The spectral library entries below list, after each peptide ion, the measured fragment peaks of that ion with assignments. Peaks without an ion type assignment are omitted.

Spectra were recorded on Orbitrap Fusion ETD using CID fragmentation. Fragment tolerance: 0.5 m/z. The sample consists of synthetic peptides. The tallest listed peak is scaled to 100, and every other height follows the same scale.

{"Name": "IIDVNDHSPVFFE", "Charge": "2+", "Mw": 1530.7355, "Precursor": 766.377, "mass": [295.11, 442.16, 619.30, 638.25, 670.36, 693.02, 757.13, 894.38, 1090.51, 1091.46, 1237.55, 1238.55, 1305.56], "intensity": [51, 22, 27, 6, 9, 97, 31, 8, 83, 24, 100, 27, 11], "assignment": ["y2", "y3", "b11++", "y5", "b6", "b12++", "prec-H2O++", "b8", "b10", "y9", "b11", "b11 13C", "y11"]}
Confidence: 99%

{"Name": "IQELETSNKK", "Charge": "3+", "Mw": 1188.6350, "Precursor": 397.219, "mass": [225.09, 242.08, 289.28, 371.12, 410.26, 465.74, 474.88, 476.27, 477.33, 538.95, 577.28], "intensity": [8, 17, 19, 6, 6, 41, 100, 11, 3, 46, 6], "assignment": ["b2-NH3", "b2", "y5++", "b3", "y7++", "y8-H2O++", "y8++", "y4", "y4 13C", "y9++", "y5"]}
Confidence: 99%

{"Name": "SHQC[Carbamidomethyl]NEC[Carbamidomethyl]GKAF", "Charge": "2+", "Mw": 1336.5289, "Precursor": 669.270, "mass": [225.08, 353.12, 551.27, 577.89, 582.17, 586.86, 625.90, 660.05, 756.24, 757.28, 916.19, 917.23, 973.30, 974.24, 985.41, 1096.40, 1097.39, 1101.39, 1113.36, 1114.43], "intensity": [17, 6, 26, 37, 13, 100, 9, 52, 15, 5, 19, 8, 19, 7, 16, 17, 6, 11, 30, 11], "assignment": ["b2", "b3", "b9++", "b10-H2O++", "y5", "b10++", "y10++", "prec-H2O++", "b6", "b6 13C", "b7", "b7 13C", "b8", "b8 13C", "y8", "y9-NH3", "y9-NH3 13C", "b9", "y9", "y9 13C"]}
Confidence: 99%

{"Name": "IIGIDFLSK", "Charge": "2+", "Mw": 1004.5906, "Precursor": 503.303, "mass": [199.12, 227.14, 284.13, 369.23, 397.29, 484.32, 609.33, 610.24, 722.29, 779.44, 780.37, 892.48], "intensity": [23, 20, 2, 3, 2, 7, 7, 1, 2, 100, 20, 4], "assignment": ["a2", "b2", "b3", "a4", "b4", "a5", "y5", "y5 13C", "y6", "y7", "y7 13C", "y8"]}
Confidence: 99%

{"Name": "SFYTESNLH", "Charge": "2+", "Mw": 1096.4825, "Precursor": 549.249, "mass": [207.09, 235.08, 383.16, 398.16, 432.21, 470.21, 499.22, 540.33, 599.23, 610.16, 628.20, 700.31, 701.33, 715.30, 863.34, 864.32], "intensity": [23, 19, 5, 14, 22, 18, 12, 100, 20, 6, 7, 36, 7, 5, 71, 14], "assignment": ["a2", "b2", "y3", "b3", "y7++", "y4", "b4", "prec-H2O++", "y5", "b5-H2O", "b5", "y6", "y6 13C", "b6", "y7", "y7 13C"]}
Confidence: 99%

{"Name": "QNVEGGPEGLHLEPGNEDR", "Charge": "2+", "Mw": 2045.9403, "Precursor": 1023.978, "mass": [687.27, 688.21, 788.96, 798.41, 816.33, 817.30, 853.47, 902.97, 929.41, 930.41, 964.39, 1015.33, 1066.40, 1067.45, 1101.43, 1214.53, 1215.53, 1231.59, 1236.54, 1237.53, 1342.58, 1343.53, 1344.56, 1360.57, 1361.62, 1576.63, 1577.63, 1854.69, 1855.66], "intensity": [52, 9, 11, 2, 14, 3, 3, 4, 8, 3, 3, 100, 13, 3, 7, 10, 3, 5, 10, 3, 4, 36, 12, 13, 4, 4, 3, 2, 5], "assignment": ["y6", "y6 13C", "y15++", "y7-H2O", "y7", "y7 13C", "y16++", "y17++", "y8", "y8 13C", "b10-NH3", "prec-H2O++", "y9", "y9 13C", "b11-NH3", "b12-NH3", "b12-NH3 13C", "b12", "y11", "y11 13C", "b13-H2O", "b13-NH3", "b13-NH3 13C", "b13", "b13 13C", "y15", "y15 13C", "b18-H2O", "b18-NH3"]}
Confidence: 99%